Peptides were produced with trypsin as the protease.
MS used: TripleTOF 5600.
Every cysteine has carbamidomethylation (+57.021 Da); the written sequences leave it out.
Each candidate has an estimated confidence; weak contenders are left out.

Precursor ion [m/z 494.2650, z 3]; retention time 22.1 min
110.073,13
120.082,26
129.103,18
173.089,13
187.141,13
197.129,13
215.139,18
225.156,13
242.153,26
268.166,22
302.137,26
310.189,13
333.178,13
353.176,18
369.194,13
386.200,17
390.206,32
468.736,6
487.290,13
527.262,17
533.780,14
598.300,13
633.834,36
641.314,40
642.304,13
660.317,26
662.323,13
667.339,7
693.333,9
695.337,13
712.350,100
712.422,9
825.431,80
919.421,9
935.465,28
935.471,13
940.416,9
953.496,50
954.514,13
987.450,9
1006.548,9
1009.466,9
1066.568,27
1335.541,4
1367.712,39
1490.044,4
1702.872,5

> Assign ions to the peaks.
390.21 y4
527.26 y5
641.31 y6
712.35 y7
825.43 y8
953.50 y9
1066.57 y10
633.83 y12 2+
1367.71 y13
215.14 b2
954.51 b9
935.47 y9-H2O
468.74 y9-NH3 2+
197.13 b2-H2O
268.17 b3-H2O
187.14 a2
110.07 Imm-H

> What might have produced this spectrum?
ITAEIQLANHGASR
Confidence: 99%
Not ruled out: none found

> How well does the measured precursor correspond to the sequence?
The calculated value is m/z 494.2671, and the resulting error is -4.2 ppm.